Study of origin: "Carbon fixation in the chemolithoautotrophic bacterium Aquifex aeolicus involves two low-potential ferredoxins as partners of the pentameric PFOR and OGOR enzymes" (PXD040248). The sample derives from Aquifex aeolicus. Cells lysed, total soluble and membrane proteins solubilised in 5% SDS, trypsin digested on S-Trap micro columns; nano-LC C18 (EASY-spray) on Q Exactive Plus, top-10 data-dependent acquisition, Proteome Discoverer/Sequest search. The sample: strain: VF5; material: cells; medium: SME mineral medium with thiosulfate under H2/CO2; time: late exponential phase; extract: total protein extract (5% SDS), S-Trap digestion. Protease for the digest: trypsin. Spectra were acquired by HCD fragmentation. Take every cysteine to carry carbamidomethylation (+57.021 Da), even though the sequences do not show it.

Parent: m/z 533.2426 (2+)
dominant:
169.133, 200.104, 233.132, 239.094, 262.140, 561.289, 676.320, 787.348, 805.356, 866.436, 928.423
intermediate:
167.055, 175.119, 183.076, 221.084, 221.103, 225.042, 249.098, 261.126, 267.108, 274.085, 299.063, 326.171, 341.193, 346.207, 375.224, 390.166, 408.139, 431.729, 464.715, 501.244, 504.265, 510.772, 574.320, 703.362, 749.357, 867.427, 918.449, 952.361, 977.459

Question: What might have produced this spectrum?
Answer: M[Oxidation]IEN[Deamidated]GEIDK
Estimated probability: 0.99

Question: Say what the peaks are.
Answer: 262.140 (y2); 375.224 (y3); 504.265 (y4); 561.289 (y5); 676.320 (y6); 805.356 (y7); 918.449 (y8); 261.126 (b2); 390.166 (b3); 787.348 (y7-H2O); 326.171 (b3-CH4SO); 233.132 (a2); 501.244 (p-CH4SO^2)

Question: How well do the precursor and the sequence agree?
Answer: Calculated m/z: 533.2421; error: +1.0 ppm.

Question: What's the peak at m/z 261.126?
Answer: m/z 261.126 is labelled b2, which refers to the first 2 residues (MI), charge 1+.

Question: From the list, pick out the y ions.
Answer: y2, y3, y4, y5, y6, y7 and y8.

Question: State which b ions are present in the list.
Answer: b2 and b3.